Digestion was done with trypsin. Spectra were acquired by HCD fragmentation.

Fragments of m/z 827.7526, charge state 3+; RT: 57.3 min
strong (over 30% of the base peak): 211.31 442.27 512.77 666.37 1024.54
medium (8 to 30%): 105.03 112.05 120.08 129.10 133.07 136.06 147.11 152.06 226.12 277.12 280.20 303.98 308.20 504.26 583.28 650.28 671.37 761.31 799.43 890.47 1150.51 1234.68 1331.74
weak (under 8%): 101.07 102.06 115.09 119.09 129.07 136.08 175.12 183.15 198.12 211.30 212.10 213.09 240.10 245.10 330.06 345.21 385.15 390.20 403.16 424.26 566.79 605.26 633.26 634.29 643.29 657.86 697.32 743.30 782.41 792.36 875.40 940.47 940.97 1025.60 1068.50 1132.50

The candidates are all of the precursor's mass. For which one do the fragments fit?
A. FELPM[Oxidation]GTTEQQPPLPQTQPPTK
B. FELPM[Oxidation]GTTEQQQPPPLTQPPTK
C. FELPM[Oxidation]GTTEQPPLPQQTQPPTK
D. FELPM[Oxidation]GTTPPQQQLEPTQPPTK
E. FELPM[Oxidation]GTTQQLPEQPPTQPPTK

Option: C; peptide: FELPM[Oxidation]GTTEQPPLPQQTQPPTK.

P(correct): 99%
Interpreted peaks:
| m/z | ion |
|---|---|
| 101.07 | immonium Q |
| 102.06 | immonium E |
| 120.08 | immonium F |
| 129.10 | y1-H2O |
| 147.11 | y1 |
| 198.12 | int. QP-CO |
| 226.12 | int. QP |
| 245.10 | int. PM[Oxidation] |
| 277.12 | b2 |
| 308.20 | int. PPL |
| 345.21 | y3 |
| 390.20 | b3 |
| 403.16 | int. PM[Oxidation]GT |
| 424.26 | y4-H2O |
| 442.27 | y4 |
| 504.26 | y9-NH3(2+) |
| 512.77 | y9(2+) |
| 583.28 | int. PQQTQ |
| 633.26 | int. PM[Oxidation]GTTE |
| 634.29 | b5 |
| 657.86 | y12-NH3(2+) |
| 666.37 | y12(2+) |
| 671.37 | y6 |
| 782.41 | y7-NH3 |
| 792.36 | b7 |
| 799.43 | y7 |
| 875.40 | b8-H2O |
| 1024.54 | y9 |
| 1132.50 | b10-H2O |
| 1150.51 | b10 |
| 1234.68 | y11 |
| 1331.74 | y12 |